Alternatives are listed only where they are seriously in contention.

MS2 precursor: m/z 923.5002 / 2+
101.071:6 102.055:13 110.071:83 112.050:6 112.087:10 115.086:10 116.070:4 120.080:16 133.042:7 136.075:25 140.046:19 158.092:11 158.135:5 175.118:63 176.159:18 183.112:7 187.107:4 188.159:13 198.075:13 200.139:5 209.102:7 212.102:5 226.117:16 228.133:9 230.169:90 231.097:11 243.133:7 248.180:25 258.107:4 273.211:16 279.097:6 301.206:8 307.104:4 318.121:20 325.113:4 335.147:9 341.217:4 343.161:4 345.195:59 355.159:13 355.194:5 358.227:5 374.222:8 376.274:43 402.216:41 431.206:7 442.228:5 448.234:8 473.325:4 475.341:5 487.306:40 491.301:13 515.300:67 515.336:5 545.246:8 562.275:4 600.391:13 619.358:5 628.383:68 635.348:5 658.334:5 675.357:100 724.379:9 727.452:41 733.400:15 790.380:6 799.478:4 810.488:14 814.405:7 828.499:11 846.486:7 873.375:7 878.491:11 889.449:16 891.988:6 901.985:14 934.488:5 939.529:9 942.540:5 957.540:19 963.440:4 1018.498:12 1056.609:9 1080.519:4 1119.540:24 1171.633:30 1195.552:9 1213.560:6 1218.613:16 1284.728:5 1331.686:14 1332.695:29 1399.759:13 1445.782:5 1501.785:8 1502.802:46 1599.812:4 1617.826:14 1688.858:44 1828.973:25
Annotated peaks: y1 175.118 | y2 335.147 | y3 448.234 | y4 562.275 | y5 675.357 | y6 790.380 | y7 889.449 | y8 1018.498 | y9 1119.540 | y10 1218.613 | y11 1331.686 | y13 1501.785 | b1 345.195 | b2 402.216 | b3 515.300 | b4 628.383 | b5 727.452 | b6 828.499 | b7 957.540 | b8 1056.609 | b9 1171.633 | b10 1284.728 | y1-NH3 158.092 | y2-NH3 318.121 | y3-NH3 431.206 | y4-NH3 545.246 | y5-NH3 658.334 | b6-H2O 810.488 | b7-H2O 939.529 | a2 374.222 | a3 487.306 | a4 600.391 | LN-CO internal 200.139 | LN internal 228.133 | TE internal 231.097 | LNL internal 341.217 | DLN internal 343.161 | VDLN internal 442.228 | immonium E 102.055 | immonium R-NH3 112.087 | immonium C(cam) 133.042 | cleaved tag 230.169
Peptide call: [TMT6plex]-DGLLVTEVDLNLC[Carbamidomethyl]R (99%)
Modified residues: a TMT 6/10/11-plex tag on the N-terminus and carbamidomethylation on C13
Formula: C76[13C]4H137N20[15N]O26S
Share of listed intensity explained: 56%
Bond coverage: 13 of 13
Taxon: Nematostella vectensis
Precursor neutral mass: 1844.986 Da
Residues the ladder does not order: none

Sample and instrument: Species of origin: Nematostella vectensis. Proteins were cut into peptides with trypsin. Measurements were performed with Q Exactive as the instrument.